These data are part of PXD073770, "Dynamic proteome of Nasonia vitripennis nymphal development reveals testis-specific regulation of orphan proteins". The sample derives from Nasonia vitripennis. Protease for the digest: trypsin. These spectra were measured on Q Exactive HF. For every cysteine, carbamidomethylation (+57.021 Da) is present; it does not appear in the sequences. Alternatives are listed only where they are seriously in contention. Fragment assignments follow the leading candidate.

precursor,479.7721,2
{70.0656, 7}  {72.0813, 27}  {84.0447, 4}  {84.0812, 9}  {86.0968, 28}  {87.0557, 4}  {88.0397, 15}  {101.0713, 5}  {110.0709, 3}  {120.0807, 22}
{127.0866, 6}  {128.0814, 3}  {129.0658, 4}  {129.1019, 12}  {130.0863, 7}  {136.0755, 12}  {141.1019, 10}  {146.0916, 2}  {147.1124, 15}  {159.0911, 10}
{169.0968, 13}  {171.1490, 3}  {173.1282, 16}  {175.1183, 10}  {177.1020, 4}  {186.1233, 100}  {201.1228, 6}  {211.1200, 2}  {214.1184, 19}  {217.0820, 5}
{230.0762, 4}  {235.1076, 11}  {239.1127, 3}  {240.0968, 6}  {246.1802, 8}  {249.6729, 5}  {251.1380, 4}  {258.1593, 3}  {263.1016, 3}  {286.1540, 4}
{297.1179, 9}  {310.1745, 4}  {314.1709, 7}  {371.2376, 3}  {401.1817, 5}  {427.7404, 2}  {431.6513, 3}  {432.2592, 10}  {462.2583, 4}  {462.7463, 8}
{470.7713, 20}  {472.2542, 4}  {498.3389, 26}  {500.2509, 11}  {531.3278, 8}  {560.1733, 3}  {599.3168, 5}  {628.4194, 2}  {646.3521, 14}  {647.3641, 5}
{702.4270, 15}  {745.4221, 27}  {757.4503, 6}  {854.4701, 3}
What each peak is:
* 72.08 = imm(V)
* 84.08 = imm(K-NH3)
* 87.06 = a1
* 88.04 = imm(D)
* 129.10 = y1-H2O
* 130.09 = y1-NH3
* 147.11 = y1
* 159.09 = imm(W)
* 186.12 = a2
* 214.12 = b2
* 246.18 = y2
* 258.16 = VW-CO internal
* 286.15 = VW internal
* 314.17 = VVD internal
* 401.18 = DVW internal
* 432.26 = y3
* 500.25 = VDVW internal
* 531.33 = y4
* 646.35 = y5
* 745.42 = y6
Top candidate: NVVDVWVK, very high
Chemical formula: C45H71N11O12
Theoretical neutral mass: 957.5284 Da
Precursor mass error: +1.3 ppm
Explained intensity: 49%
Bonds covered: 6 of 7
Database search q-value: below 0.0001
Protein match: Cystathionine beta-synthase (100115316, A0A7M7GAW2)
Position in protein: 279-286
Species: Nasonia vitripennis
Order taken from the database: N1-V2